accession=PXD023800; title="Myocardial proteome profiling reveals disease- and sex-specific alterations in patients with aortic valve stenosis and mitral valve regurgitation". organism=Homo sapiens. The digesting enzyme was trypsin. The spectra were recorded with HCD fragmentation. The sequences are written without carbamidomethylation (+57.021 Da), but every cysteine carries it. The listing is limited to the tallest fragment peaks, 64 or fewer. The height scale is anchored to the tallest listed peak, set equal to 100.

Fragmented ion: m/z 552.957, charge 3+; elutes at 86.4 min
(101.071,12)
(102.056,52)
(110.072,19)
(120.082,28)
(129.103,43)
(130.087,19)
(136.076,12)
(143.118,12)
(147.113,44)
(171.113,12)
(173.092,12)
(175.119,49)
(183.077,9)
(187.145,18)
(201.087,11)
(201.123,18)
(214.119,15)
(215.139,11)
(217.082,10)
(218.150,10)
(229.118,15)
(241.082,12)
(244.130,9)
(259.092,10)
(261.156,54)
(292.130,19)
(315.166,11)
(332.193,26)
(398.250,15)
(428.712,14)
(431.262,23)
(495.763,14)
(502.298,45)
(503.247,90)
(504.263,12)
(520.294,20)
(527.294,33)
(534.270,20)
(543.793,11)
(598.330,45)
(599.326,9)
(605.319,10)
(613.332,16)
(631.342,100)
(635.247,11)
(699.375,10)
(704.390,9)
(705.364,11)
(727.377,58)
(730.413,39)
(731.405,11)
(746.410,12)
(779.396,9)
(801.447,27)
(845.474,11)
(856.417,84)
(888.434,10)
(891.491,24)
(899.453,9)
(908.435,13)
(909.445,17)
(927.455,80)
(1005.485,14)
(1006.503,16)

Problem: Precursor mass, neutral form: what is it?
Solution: (m/z − 1.00728) × 3 = 1655.849 Da.

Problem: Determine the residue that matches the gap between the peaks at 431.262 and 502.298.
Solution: The gap amounts to 71.036; the matching residue is alanine (A) at residue mass 71.037.

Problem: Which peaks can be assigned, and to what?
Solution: Q immonium = 101.071 | E immonium = 102.056 | y1-H2O = 129.103 | y1-NH3 = 130.087 | internal AV-CO = 143.118 | y1 = 147.113 | internal AV = 171.113 | internal EA-CO = 173.092 | internal EA-H2O = 183.077 | internal EA = 201.087 | y2-NH3 = 201.123 | internal VN = 214.119 | y2 = 218.150 | internal VE = 229.118 | internal EE-H2O = 241.082 | internal EE = 259.092 | y3-NH3 = 315.166 | y3 = 332.193 | b3 = 398.250 | b7 2+ = 428.712 | y4 = 431.262 | y5 = 502.298 | b4 = 527.294 | b5 = 598.330 | y6-H2O = 613.332 | y6 = 631.342 | a6 = 699.375 | b6 = 727.377 | y7 = 730.413 | y8 = 801.447 | b7 = 856.417 | b8-H2O = 909.445 | b8 = 927.455

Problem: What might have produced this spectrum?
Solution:
- RLQEAEEAVEAVNAK | 0.99

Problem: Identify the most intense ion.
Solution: The signal at m/z 631.342 is annotated y6: the last 6 residues (EAVNAK), charge 1+.

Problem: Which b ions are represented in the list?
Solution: b3, b4, b5, b6, b7 and b8.

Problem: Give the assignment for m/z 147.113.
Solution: That peak, m/z 147.113, is y1: the last residue (K), charge 1+.